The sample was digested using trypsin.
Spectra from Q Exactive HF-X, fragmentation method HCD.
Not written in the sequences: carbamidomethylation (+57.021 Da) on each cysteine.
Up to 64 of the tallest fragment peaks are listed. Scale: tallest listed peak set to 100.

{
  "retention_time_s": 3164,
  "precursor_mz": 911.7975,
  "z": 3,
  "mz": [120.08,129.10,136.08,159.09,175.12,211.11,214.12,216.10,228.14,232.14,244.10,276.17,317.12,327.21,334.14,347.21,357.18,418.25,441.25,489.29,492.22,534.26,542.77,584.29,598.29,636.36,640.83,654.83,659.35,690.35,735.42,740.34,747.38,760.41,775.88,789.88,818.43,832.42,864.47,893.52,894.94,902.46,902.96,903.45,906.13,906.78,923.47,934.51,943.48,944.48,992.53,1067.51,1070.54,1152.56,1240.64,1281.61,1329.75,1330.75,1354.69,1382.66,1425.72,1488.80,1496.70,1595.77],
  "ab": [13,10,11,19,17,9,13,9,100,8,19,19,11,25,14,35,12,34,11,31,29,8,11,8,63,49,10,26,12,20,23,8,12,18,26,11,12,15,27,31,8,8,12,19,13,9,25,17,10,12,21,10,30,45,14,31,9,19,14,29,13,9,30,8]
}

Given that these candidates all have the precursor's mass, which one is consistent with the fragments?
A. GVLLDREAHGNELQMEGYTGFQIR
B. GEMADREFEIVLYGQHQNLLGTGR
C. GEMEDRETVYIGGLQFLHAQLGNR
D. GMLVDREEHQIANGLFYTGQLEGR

GMLVDREEHQIANGLFYTGQLEGR, listed as D. How many b and y ions does each candidate match? 3 for A, 2 for B, 1 for C and 16 for D.

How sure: near certain
Peak annotations: 120.08 = imm. F | 136.08 = imm. Y | 175.12 = y1 | 232.14 = y2 | 534.26 = b9^2 | 598.29 = b10^2 | 654.83 = b11^2 | 659.35 = y6 | 690.35 = b12^2 | 747.38 = b13^2 | 760.41 = y7 | 775.88 = b14^2 | 832.42 = b15^2 | 906.13 = prec-NH3^3 | 923.47 = y8 | 1067.51 = b9 | 1070.54 = y9 | 1240.64 = y11 | 1354.69 = y12 | 1425.72 = y13